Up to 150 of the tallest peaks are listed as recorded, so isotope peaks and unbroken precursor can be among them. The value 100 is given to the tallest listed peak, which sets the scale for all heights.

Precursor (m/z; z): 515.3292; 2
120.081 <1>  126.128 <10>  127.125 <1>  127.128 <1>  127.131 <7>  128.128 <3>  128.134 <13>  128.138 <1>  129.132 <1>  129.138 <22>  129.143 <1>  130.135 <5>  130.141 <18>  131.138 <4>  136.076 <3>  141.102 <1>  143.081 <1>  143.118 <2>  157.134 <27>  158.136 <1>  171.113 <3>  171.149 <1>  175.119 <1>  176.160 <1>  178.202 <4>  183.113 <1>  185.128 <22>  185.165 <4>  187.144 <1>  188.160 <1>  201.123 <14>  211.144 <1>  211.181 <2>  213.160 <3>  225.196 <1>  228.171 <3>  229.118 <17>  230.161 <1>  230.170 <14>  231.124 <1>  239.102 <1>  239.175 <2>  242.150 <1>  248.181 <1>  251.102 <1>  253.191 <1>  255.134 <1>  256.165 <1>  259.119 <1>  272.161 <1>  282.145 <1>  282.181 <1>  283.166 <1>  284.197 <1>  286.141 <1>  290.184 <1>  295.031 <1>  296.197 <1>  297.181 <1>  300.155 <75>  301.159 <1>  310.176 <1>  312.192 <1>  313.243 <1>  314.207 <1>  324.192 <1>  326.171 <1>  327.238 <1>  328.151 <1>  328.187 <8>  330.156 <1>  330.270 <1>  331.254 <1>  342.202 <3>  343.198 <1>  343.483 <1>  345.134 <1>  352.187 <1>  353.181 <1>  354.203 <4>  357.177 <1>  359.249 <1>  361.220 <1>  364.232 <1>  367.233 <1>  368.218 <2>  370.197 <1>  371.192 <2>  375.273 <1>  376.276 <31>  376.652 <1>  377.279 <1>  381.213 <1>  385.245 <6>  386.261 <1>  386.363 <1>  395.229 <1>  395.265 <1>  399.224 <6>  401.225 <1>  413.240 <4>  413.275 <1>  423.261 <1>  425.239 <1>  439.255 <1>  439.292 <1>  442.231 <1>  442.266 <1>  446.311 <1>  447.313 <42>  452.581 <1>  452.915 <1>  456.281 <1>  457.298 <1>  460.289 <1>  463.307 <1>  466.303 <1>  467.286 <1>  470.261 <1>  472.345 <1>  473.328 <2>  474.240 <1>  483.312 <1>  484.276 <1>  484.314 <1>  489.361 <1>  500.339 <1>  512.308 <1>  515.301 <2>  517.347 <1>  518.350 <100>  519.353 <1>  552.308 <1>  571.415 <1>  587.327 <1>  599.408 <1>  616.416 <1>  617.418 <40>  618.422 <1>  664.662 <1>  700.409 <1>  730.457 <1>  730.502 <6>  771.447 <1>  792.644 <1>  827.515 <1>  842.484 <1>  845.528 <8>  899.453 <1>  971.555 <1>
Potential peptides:
- ALDLVAAK(tmt) (prob. 0.99)
Monoisotopic mass: 1028.6433 Da
Intensity explained: 88%
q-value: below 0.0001
From protein: 26S proteasome non-ATPase regulatory subunit 3 (Psmd3, P14685)
Protein positions: 198-205
Taxon: Mus musculus
Measured neutral mass: 1028.644 Da
Order not fixed by the main ion series: A1-L2
Peak identities: 126.13 = reporter ion, 127.13 = reporter ion, 127.13 = reporter ion, 127.13 = reporter ion, 128.13 = reporter ion, 128.13 = reporter ion, 128.14 = reporter ion, 129.13 = reporter ion, 129.14 = reporter ion, 129.14 = reporter ion, 130.14 = reporter ion, 130.14 = reporter ion, 131.14 = reporter ion, 143.08 = AA internal, 143.12 = VA-CO internal, 157.13 = a2, 158.14 = a2 M+1, 171.11 = VA internal, 185.13 = b2, 185.17 = LV-CO internal, 201.12 = LD-CO internal, 213.16 = LV internal, 229.12 = LD internal, 230.17 = tag ion, 242.15 = VAA internal, 272.16 = a3, 282.15 = b3-H2O, 284.20 = LVA internal, 300.16 = b3, 301.16 = b3 M+1, 328.19 = DLV internal, 342.20 = LDL internal, 359.25 = y1-NH3, 376.28 = y1, 377.28 = y1 M+1, 385.25 = a4, 395.23 = b4-H2O, 399.22 = DLVA internal, 413.24 = b4, 447.31 = y2, 484.31 = a5, 500.34 = y3-H2O, 512.31 = b5, 518.35 = y3, 519.35 = y3 M+1, 599.41 = y4-H2O, 617.42 = y4, 618.42 = y4 M+1, 730.50 = y5, 827.52 = y6-H2O, 845.53 = y6

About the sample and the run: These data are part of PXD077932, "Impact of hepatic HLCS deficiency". Sampled organism(s): Mus musculus. Sample conditions: run type: fraction series; material: liver; genotype: Hlcs floxed; time: 24 h fasted; tmt mix: eGFP-injected control and iCre-injected Hlcs liver knockout; fraction: 13. Protein cleavage by trypsin. The peptide ions were fragmented by HCD; the mass spectrometer was Orbitrap Fusion Lumos.